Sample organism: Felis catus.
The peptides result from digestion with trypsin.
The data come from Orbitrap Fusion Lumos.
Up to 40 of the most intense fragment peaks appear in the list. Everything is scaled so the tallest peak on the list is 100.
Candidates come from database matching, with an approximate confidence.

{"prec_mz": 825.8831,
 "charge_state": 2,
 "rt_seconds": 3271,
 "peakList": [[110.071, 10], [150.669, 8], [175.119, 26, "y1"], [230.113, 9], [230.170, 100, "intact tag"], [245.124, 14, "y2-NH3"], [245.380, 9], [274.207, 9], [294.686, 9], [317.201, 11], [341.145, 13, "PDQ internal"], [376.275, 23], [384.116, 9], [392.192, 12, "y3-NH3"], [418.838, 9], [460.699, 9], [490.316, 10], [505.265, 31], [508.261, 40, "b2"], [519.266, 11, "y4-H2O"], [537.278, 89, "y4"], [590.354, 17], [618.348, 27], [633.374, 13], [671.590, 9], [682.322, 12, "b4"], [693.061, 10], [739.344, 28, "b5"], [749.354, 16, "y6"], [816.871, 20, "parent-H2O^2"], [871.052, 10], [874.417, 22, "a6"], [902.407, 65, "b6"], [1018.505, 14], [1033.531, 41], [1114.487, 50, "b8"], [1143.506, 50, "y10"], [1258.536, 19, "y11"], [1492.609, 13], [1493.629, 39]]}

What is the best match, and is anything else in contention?
[TMT6plex]-YDSSGYPDQFSR [very strong, 99%]
Another precursor seems to contribute: [TMT6plex]-SMGLPTSDEQK[TMT6plex], charge 2, m/z 825.94; its peaks: y1 376.275, b3 505.265, b4 618.348, y3 633.374, b8 1018.505, y7 1033.531